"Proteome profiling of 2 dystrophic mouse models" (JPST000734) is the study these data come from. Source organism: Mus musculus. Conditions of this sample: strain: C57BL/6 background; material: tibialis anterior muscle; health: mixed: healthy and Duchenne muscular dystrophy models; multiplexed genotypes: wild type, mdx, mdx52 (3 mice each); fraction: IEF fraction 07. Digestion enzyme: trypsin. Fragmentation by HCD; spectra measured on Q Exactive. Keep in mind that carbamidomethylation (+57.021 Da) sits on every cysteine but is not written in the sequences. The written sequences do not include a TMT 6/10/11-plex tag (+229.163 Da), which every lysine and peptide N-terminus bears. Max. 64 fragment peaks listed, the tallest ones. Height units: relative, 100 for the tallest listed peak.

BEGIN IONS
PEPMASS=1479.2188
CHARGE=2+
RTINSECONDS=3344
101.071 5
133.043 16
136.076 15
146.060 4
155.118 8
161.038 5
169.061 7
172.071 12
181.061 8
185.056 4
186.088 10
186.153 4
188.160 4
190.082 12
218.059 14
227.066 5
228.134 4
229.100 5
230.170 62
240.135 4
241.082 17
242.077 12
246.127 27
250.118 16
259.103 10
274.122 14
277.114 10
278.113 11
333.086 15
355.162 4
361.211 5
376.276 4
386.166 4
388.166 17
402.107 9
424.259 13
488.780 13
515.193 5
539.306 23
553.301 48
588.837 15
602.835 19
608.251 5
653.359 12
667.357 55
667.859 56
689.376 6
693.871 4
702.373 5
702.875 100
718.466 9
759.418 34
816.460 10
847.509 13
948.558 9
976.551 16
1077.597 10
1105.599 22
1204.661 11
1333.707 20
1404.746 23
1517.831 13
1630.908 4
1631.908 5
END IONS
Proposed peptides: {"MKEEEVEALLAGQEDSNGCINY": "90%"}
Precursor mass error: +1.0 ppm; Share of listed intensity explained: 28%; Cleavages seen: 10 of 21; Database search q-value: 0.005; Organism: Mus musculus; Termini: one end was not made by the enzyme; Order taken from the database: A11-Y22
Annotation:
imm Q: 101.071
imm C(cam): 133.043
imm Y: 136.076
cleaved tag: 230.170
y2-H2O: 278.113
b1: 361.211
b2: 718.466
b3: 847.509
a4: 948.558
b4: 976.551
a5: 1077.597
b5: 1105.599
b6: 1204.661
b7: 1333.707
b8: 1404.746
b9: 1517.831
b10: 1630.908
b10 M+1: 1631.908